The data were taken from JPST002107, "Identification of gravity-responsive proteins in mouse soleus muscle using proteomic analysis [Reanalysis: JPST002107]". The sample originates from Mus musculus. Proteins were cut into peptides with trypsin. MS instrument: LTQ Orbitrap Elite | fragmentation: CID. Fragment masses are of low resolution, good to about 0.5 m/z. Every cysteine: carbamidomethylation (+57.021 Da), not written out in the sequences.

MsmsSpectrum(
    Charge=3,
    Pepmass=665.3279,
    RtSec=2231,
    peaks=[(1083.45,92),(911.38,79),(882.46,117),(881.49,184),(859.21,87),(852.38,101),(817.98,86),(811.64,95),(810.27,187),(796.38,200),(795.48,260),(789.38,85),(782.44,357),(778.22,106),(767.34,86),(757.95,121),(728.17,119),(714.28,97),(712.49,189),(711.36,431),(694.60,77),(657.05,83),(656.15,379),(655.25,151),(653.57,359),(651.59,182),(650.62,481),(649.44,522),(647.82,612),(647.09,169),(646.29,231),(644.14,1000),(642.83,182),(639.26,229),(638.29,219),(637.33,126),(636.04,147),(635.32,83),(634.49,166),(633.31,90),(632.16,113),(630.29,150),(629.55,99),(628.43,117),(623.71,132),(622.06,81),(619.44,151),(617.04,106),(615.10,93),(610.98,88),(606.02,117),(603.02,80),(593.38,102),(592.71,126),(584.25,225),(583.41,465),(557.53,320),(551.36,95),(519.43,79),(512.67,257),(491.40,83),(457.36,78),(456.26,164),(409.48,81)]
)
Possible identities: {"M[Oxidation]EKYVVDSDTVQAHTVR": 0.99}
Error: +2.2 ppm; Explained intensity: 28%; Measured neutral mass: 1992.962 Da
Fragment matches: 583.41: y5; 711.36: y6; 911.38: y8; 456.26: y8²⁺; 557.53: y10²⁺; 615.10: y11²⁺; 714.28: y13²⁺; 795.48: y14²⁺; 881.49: b7; 1083.45: b9; 694.60: y6-NH3; 649.44: b5-H2O; 584.25: y5 13C; 712.49: y6 13C; 882.46: b7 13C